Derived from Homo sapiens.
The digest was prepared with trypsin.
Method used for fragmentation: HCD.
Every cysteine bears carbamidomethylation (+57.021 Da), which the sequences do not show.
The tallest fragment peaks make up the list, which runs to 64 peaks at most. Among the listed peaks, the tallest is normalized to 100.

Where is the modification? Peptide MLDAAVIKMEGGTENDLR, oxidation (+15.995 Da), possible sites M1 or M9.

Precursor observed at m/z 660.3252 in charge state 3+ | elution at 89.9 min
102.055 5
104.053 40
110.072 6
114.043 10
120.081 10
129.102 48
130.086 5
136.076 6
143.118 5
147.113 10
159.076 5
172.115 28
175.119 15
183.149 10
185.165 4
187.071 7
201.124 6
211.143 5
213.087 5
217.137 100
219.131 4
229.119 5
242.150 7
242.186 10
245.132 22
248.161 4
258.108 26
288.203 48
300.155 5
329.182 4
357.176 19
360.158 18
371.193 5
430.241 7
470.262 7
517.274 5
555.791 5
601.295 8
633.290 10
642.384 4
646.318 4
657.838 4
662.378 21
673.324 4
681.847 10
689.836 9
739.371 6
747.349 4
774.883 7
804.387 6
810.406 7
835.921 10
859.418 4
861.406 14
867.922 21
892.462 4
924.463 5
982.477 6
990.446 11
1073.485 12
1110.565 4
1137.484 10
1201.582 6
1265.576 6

Modification at M9 explains b2 at 245.132, b3 at 360.158 and y16++ at 867.922; modification at M1 does not. The site turns out to be M9: MLDAAVIKM(+15.99)EGGTENDLR.

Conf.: almost certain
Ion assignments: y1 = 175.119, y2 = 288.203, y4 = 517.274, y5 = 646.318, y7 = 804.387, y8 = 861.406, y9 = 990.446, y10 = 1137.484, y11 = 1265.576, y11++ = 633.290, y12++ = 689.836, y13++ = 739.371, y14++ = 774.883, y15++ = 810.406, y16++ = 867.922, y17++ = 924.463, b2 = 245.132, b3 = 360.158, b6 = 601.295, y10-CH4SO = 1073.485, y11-CH4SO = 1201.582, y12-CH4SO++ = 657.838, y16-CH4SO++ = 835.921, y17-CH4SO++ = 892.462, a2 = 217.137, int GT = 159.076, int DA = 187.071, int LD-CO = 201.124, int LD = 229.119, int AAV = 242.150, int IK = 242.186, int DAA = 258.108, int LDA = 300.155, int DAAV = 357.176, int LDAA = 371.193, immonium E = 102.055, immonium M = 104.053